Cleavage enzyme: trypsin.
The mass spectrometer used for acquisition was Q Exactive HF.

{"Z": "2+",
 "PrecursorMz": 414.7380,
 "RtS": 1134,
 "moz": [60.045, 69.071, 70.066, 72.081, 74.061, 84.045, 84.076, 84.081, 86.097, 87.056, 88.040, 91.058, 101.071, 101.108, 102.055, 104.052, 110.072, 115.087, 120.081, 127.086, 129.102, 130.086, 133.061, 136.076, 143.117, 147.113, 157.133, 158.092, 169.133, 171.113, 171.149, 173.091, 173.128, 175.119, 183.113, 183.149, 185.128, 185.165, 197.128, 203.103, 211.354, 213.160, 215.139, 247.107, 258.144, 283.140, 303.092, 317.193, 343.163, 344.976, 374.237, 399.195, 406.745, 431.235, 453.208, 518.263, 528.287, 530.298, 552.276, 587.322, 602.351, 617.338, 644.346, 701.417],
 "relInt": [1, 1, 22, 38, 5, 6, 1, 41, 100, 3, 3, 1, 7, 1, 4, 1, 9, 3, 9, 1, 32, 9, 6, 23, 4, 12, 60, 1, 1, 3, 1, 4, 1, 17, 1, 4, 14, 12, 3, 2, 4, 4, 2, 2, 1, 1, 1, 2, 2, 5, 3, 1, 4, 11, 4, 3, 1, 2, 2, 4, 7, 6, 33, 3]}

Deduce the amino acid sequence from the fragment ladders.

The 2+ precursor at m/z 414.7380 corresponds to a neutral mass of 827.461 Da.

We read the y series from the C-terminus, starting from water plus a proton (19.018):
y1 175.119: +156.101 = R
y3 317.193: +142.074 = tentatively A + A
y4 431.235: +114.042 = N
y5 530.298: +99.063 = V
y6 587.322: +57.024 = G
y7 644.346: +57.024 = G
MH+ - last y ion: 184.12 = a gap that may be A + L/I (this step gives no order)

These steps get as far as {184.12}GGVN{142.074}R, leaving the gaps open.

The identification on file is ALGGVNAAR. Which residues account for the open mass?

184.12: AL, 184.121 by calculation
142.074: AA, 142.074 by calculation
Calculated mass 827.461 Da; observed 827.461 Da.

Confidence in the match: 0.99
Peaks accounted for: Imm-V (72.081) | Imm-L/I (86.097) | Imm-N (87.056) | internal LG-CO (143.117) | a2 (157.133) | y1-NH3 (158.092) | internal LG (171.113) | y1 (175.119) | b2 (185.128) | y3 (317.193) | y4 (431.235) | y5 (530.298) | y6 (587.322) | y7 (644.346)